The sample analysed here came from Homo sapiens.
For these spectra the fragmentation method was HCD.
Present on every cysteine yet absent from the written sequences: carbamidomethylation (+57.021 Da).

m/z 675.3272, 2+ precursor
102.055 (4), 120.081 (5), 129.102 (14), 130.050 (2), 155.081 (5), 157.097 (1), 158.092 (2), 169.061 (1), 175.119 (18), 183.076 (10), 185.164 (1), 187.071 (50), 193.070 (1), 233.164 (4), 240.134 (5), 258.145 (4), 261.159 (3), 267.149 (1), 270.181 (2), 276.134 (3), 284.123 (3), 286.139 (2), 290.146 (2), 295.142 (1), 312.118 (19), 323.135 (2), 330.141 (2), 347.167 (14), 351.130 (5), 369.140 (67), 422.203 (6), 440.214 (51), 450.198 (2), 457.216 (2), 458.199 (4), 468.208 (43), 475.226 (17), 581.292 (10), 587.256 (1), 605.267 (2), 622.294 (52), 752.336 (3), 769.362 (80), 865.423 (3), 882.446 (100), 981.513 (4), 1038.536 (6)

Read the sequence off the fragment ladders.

The precursor m/z of 675.3272 at charge 2+ translates to a neutral mass of 1348.640 Da.

Take water plus a proton (19.018) as the start and read the y series from the C-terminus:
y1 175.119: +156.101 = R
y2 290.146: +115.027 = D
y3 347.167: +57.021 = G
y4 475.226: +128.059 = Q
y5 622.294: +147.068 = F
y6 769.362: +147.068 = F
y7 882.446: +113.084 = L/I
y8 981.513: +99.067 = V
y9 1038.536: +57.023 = G
Delta (MH+ - last y): 311.11 = an unresolved gap

b series (read from the N-terminus; start 1.007, a proton):
b ion 183.076: +182.069 = an unresolved gap
b ion 312.118: +129.042 = E
b ion 369.140: +57.022 = G
b ion 468.208: +99.068 = V
b ion 581.292: +113.084 = L/I

These steps get as far as [182.069]EGVLFFQGDR, leaving the gaps open. Any L could be I.

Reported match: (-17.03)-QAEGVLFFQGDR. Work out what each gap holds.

(-17.03)-QA weighs 182.069, for the gap of 182.069.
Total: 1348.641 Da calculated, 1348.640 Da from the precursor.

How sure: 0.99
Peak assignments: 102.06: imm(E), 120.08: imm(F), 129.10: internal GV-CO, 155.08: a_2, 157.10: internal GV, 158.09: y_1-NH3, 169.06: internal EG-H2O, 175.12: y_1, 183.08: b_2, 187.07: internal EG, 233.16: internal LF-CO, 261.16: internal LF, 267.15: internal FF-CO, 270.18: internal GVL, 276.13: internal FQ, 284.12: a_3, 286.14: internal EGV, 290.15: y_2, 295.14: internal FF, 312.12: b_3, 330.14: y_3-NH3, 347.17: y_3, 351.13: b_4-H2O, 369.14: b_4, 440.21: a_5, 450.20: b_5-H2O, 457.22: y_4-H2O, 458.20: y_4-NH3, 468.21: b_5, 475.23: y_4, 581.29: b_6, 605.27: y_5-NH3, 622.29: y_5, 752.34: y_6-NH3, 769.36: y_6, 865.42: y_7-NH3, 882.45: y_7, 981.51: y_8, 1038.54: y_9